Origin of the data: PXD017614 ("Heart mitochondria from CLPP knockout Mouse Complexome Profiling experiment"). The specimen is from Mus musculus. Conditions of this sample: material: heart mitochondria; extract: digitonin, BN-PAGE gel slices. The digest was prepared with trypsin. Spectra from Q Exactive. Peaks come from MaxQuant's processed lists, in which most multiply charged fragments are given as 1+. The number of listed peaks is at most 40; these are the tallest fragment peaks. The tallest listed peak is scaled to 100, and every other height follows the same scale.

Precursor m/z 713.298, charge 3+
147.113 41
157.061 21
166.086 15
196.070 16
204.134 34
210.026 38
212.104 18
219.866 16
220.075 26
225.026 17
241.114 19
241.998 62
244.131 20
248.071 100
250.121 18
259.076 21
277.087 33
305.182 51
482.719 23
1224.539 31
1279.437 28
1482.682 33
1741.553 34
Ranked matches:
1. SC(cam)SGVM(ox)EFSTSGHAYTDTGK | probable, 90%
Modified residues: carbamidomethylation on C2 and oxidation on M6
Elemental formula: C87H132N24O35S2
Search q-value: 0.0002
Source protein: Non-selective voltage-gated ion channel VDAC3 (Vdac3, Q5EBQ0)
Measured neutral mass: 2136.872 Da
Order not shown by the fragments: S1-C2, S3-F8, S9-D17
Ion assignments:
147.113 41 y1
157.061 21 n/a
166.086 15 n/a
196.070 16 n/a
204.134 34 y2
210.026 38 n/a
212.104 18 n/a
219.866 16 n/a
220.075 26 a2
225.026 17 n/a
241.114 19 n/a
241.998 62 n/a
244.131 20 int(SGV)
248.071 100 b2
250.121 18 n/a
259.076 21 n/a
277.087 33 n/a
305.182 51 y3
482.719 23 n/a
1224.539 31 y12
1279.437 28 n/a
1482.682 33 n/a
1741.553 34 n/a